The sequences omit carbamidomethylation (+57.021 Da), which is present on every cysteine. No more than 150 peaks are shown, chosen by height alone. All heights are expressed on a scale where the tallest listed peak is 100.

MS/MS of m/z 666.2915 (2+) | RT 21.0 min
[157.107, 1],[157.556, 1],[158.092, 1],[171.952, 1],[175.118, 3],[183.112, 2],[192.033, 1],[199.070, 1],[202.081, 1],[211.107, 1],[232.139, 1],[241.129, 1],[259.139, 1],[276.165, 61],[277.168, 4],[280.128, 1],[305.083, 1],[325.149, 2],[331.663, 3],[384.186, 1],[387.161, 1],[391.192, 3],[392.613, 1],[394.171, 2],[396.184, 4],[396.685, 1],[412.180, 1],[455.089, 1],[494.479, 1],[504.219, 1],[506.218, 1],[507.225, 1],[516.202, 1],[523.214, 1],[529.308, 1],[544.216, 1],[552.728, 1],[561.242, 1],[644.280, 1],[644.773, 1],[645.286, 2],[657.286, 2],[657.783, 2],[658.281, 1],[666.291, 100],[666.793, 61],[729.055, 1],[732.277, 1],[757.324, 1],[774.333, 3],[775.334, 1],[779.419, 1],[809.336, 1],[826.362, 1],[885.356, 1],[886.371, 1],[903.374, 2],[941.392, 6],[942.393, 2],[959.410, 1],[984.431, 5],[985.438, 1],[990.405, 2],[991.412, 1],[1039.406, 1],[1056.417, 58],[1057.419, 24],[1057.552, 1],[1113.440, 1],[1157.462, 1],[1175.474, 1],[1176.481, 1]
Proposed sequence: [-17.0265]-QVNSEERDDTR
Assignment confidence: 99%
Elemental formula: C51H82N18O24
Precursor error: -4.9 ppm
Share of listed intensity explained: 94%
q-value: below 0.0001
Residues the ladder does not order: Q1-V2
Marked peaks: y1-H2O+ = 157.107 | y1-NH3+ = 158.092 | y1+ = 175.118 | a2+ = 183.112 | internal NS = 202.081 | b2+ = 211.107 | y2-NH3+ = 259.139 | y2+ = 276.165 | y2+ iso1 = 277.168 | b3+ = 325.149 | y5++ = 331.663 | a4+ = 384.186 | internal RDD = 387.161 | y3+ = 391.192 | b4-H2O+ = 394.171 | y6++ = 396.184 | y6++ iso1 = 396.685 | b4+ = 412.180 | y8++ = 504.219 | y4+ = 506.218 | y4+ iso1 = 507.225 | internal ERDD = 516.202 | b5-H2O+ = 523.214 | y9-NH3++ = 552.728 | y9++ = 561.242 | y5-NH3+ = 645.286 | precursor-H2O++ = 657.286 | precursor-NH3++ = 657.783 | precursor-NH3++ iso1 = 658.281 | precursor++ = 666.291 | precursor++ iso1 = 666.793 | y6-NH3+ = 774.333 | y6-NH3+ iso1 = 775.334 | b7-NH3+ = 809.336 | b7+ = 826.362 | y7-NH3+ = 903.374 | b8+ = 941.392 | b8+ iso1 = 942.393 | y8-NH3+ = 990.405 | y8-NH3+ iso1 = 991.412 | b9+ = 1056.417 | b9+ iso1 = 1057.419 | b10+ = 1157.462

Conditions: Digested with trypsin. Fragment spectra were generated by HCD and measured on Orbitrap Fusion Lumos.